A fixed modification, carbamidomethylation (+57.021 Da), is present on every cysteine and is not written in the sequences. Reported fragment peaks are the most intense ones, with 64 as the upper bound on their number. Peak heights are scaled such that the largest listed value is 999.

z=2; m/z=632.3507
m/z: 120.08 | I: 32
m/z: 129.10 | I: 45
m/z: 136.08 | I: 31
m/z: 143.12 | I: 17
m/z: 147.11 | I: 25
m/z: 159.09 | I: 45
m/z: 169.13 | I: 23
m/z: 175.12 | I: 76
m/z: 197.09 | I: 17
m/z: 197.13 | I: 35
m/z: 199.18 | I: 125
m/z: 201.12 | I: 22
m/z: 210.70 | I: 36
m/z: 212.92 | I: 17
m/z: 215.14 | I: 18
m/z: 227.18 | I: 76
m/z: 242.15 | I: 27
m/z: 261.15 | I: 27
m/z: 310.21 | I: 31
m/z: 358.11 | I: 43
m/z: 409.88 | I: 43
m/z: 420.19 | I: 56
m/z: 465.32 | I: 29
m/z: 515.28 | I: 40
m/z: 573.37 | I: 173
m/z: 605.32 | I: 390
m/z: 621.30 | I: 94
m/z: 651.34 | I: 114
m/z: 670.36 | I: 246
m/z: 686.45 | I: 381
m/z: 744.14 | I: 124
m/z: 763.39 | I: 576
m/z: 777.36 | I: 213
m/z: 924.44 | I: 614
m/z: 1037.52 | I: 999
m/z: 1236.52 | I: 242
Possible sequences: {"IILFGDSLTER": "99%"}
Molecular formula: C57H94N14O18; Precursor error: -0.2 ppm; Bond coverage: 5 of 10; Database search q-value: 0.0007; From protein: SGNH hydrolase-type esterase domain-containing protein (CHLRE_09g399073v5, A0A2K3DCZ8); Location: 27-37; Observed mass: 1262.687 Da; Residues whose order the peaks leave open: G5-D6, S7-E10
Assignments:
m/z: 120.08 | I: 32 imm. F
m/z: 129.10 | I: 45 n/a
m/z: 136.08 | I: 31 n/a
m/z: 143.12 | I: 17 n/a
m/z: 147.11 | I: 25 n/a
m/z: 159.09 | I: 45 n/a
m/z: 169.13 | I: 23 n/a
m/z: 175.12 | I: 76 y1+
m/z: 197.09 | I: 17 n/a
m/z: 197.13 | I: 35 int. LT-H2O
m/z: 199.18 | I: 125 a2+
m/z: 201.12 | I: 22 int. SL
m/z: 210.70 | I: 36 n/a
m/z: 212.92 | I: 17 n/a
m/z: 215.14 | I: 18 int. LT
m/z: 227.18 | I: 76 b2+
m/z: 242.15 | I: 27 n/a
m/z: 261.15 | I: 27 n/a
m/z: 310.21 | I: 31 n/a
m/z: 358.11 | I: 43 n/a
m/z: 409.88 | I: 43 n/a
m/z: 420.19 | I: 56 n/a
m/z: 465.32 | I: 29 n/a
m/z: 515.28 | I: 40 n/a
m/z: 573.37 | I: 173 n/a
m/z: 605.32 | I: 390 y5+
m/z: 621.30 | I: 94 n/a
m/z: 651.34 | I: 114 n/a
m/z: 670.36 | I: 246 n/a
m/z: 686.45 | I: 381 n/a
m/z: 744.14 | I: 124 n/a
m/z: 763.39 | I: 576 n/a
m/z: 777.36 | I: 213 y7+
m/z: 924.44 | I: 614 y8+
m/z: 1037.52 | I: 999 y9+
m/z: 1236.52 | I: 242 n/a

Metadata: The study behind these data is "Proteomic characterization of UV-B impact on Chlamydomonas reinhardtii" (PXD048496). Material from Chlamydomonas reinhardtii was analysed. Sample details: material: cells, membrane-enriched pellet; treatment: UV-B; time: 16 h; medium: High Salt Medium. Protein digestion was performed with trypsin. Analysis was carried out on Q Exactive HF.